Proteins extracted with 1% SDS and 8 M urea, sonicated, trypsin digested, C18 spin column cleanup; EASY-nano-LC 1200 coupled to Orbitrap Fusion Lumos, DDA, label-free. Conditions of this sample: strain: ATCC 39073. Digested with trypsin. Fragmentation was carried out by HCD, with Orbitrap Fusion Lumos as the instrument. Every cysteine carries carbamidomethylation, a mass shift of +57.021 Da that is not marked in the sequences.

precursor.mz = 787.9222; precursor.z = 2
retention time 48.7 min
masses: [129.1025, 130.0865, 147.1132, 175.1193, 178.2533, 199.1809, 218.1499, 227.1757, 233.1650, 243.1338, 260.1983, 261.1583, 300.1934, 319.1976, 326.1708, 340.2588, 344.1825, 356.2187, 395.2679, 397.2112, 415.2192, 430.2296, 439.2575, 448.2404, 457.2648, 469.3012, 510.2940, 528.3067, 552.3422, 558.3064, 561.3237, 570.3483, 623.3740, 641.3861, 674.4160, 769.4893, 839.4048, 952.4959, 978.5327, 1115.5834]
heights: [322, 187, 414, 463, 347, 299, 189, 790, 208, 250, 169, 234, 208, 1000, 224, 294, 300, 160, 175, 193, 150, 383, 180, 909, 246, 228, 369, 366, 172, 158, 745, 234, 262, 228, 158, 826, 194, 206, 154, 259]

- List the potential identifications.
  LFAQHNQIYEAIK
Estimated confidence: near certain
Alternatives: none

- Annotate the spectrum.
  m/z 129.10: y1-H2O
m/z 130.09: y1-NH3
m/z 147.11: y1
m/z 233.17: a2
m/z 260.20: y2
m/z 261.16: b2
m/z 558.31: y9^2
m/z 839.40: b7
m/z 952.50: b8
m/z 978.53: y8
m/z 1115.58: b9

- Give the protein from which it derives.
  Transcriptional regulator, GntR family (Moth_2304, Q2RG48), residues 196 to 208; number of other genes with the same peptide: 2.

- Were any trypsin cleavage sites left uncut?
  No, none.

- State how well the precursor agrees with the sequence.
  The calculated m/z comes out at 787.9199, for an error of +2.9 ppm.

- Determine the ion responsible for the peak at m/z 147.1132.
  Identity of m/z 147.1132: y1 - the last residue (K), charge 1+.